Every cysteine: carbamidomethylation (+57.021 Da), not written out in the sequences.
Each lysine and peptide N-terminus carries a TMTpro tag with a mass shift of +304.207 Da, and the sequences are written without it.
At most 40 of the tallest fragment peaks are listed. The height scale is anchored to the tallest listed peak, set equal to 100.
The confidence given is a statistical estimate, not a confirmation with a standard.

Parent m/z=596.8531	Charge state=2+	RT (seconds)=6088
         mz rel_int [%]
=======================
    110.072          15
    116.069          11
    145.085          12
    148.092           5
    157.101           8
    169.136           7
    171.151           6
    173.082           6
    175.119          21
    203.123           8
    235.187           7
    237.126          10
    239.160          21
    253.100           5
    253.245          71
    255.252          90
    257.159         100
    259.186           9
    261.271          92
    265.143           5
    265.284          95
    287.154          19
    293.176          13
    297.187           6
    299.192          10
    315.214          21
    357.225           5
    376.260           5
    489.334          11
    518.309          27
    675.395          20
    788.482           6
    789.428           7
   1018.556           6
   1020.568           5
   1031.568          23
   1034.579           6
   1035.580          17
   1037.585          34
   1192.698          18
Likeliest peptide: VVGDLMVR
Posterior probability: 99%
Runners-up: n/a
Elemental formula: C46[13C]7H94N12[15N]2O14S
Mass error: -4.5 ppm
Intensity explained: 23%
Backbone bonds with an ion: 4 of 7
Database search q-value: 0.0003
Precursor neutral mass: 1191.692 Da
Order not fixed by the main ion series: V2-D4, M6-V7
Interpreted peaks: 175.119 [y1] | 257.159 [y2-NH3] | 518.309 [y4] | 675.395 [b4] | 788.482 [b5] | 789.428 [y7] | 1192.698 [p]

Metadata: The sample was sourced from Cricetulus griseus. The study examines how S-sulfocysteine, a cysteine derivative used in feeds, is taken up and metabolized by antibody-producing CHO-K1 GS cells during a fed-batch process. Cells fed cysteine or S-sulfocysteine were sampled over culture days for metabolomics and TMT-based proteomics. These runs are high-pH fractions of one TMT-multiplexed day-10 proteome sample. Sample details: run type: fraction series; strain: CHO-K1 GS; material: cells; extract: tryptic peptides, high pH reversed-phase fraction; fraction: fraction 3. The protease here was trypsin. The mass spectrometer was timsTOF Pro.